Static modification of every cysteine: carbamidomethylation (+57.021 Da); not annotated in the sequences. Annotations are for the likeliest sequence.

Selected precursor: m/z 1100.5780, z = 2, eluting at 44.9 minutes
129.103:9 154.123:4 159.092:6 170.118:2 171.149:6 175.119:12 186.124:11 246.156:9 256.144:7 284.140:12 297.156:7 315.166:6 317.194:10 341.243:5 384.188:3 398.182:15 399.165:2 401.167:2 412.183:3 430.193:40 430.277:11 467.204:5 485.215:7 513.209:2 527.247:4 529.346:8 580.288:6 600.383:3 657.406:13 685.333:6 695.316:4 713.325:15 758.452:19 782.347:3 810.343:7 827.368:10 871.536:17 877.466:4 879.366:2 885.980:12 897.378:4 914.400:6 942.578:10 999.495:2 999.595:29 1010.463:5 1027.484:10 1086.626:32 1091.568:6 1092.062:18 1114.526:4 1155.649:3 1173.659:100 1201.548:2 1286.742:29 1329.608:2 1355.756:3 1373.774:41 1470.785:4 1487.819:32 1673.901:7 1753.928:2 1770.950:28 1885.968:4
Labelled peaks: {"175.119": "y1", "246.156": "y2", "317.194": "y3", "430.277": "y4", "529.346": "y5", "600.383": "y6", "657.406": "y7", "758.452": "y8", "871.536": "y9", "942.578": "y10", "999.595": "y11", "1086.626": "y12", "1173.659": "y13", "1286.742": "y14", "1373.774": "y15", "1487.819": "y16", "1673.901": "y17", "1770.950": "y18", "885.980": "y18^2", "1885.968": "y19", "186.124": "b2", "315.166": "b3", "430.193": "b4", "527.247": "b5", "713.325": "b6", "827.368": "b7", "914.400": "b8", "1027.484": "b9", "1114.526": "b10", "1201.548": "b11", "1329.608": "b13", "1155.649": "y13-H2O", "1355.756": "y15-H2O", "1470.785": "y16-NH3", "1753.928": "y18-NH3", "877.466": "y18-NH3^2", "999.495": "y20-NH3^2", "297.156": "b3-H2O", "412.183": "b4-H2O", "695.316": "b6-H2O", "810.343": "b7-NH3", "897.378": "b8-NH3", "1010.463": "b9-NH3", "685.333": "a6", "1091.568": "precursor-H2O^2", "1092.062": "precursor-NH3^2", "256.144": "internal PW-CO", "284.140": "internal PW", "398.182": "internal PWN", "399.165": "internal DPW", "485.215": "internal PWNS", "513.209": "internal DPWN", "159.092": "W immonium"}
Ranking:
- GKEDPWNSISSGALTGAVLAAR - 0.90
Mods: none
Chemical formula: C95H154N28O32
Monoisotopic mass: 2199.1284 Da
Mass error: +5.9 ppm
Explained intensity: 93%
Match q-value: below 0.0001
Organism: Mus musculus
Order not shown by the fragments: G1-K2

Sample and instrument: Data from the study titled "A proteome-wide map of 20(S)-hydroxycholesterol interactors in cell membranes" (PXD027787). Sample from Mus musculus. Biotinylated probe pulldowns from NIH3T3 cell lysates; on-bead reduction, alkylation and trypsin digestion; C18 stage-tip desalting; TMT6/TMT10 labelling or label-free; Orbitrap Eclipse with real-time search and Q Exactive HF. Recorded for this sample: strain: NIH3T3; material: cell lysate; extract: biotinylated 20(S)-hydroxycholesterol probe pulldown. Enzyme: trypsin. Ion dissociation was performed by HCD.